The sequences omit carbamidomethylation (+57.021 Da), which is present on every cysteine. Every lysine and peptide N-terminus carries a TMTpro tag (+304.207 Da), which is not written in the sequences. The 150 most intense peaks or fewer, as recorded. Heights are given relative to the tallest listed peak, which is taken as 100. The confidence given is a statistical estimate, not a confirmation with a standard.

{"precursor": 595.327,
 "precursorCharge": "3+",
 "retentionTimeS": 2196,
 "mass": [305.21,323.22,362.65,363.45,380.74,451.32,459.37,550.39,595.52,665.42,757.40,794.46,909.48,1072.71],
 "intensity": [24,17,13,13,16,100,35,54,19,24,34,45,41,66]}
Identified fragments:
451.32	y1
550.39	y2
794.46	y4
909.48	y5
665.42	y3
305.21	tag ion
323.22	b3^2+
380.74	b4^2+
Call: RALDDDEDVK [very high]
Modifications: only the fixed ones; Elemental formula: C63[13C]14H128N16[15N]4O27; Calculated monoisotopic mass: 1782.9609 Da; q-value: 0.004; Protein: DNA excision repair protein ERCC-5 (ERCC5, P28715); Protein positions: 393-402; Species: Homo sapiens; Order taken from the database: R1-L3

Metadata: Derived from Homo sapiens. Peptides were generated by digestion with trypsin. The instrument used was Q Exactive.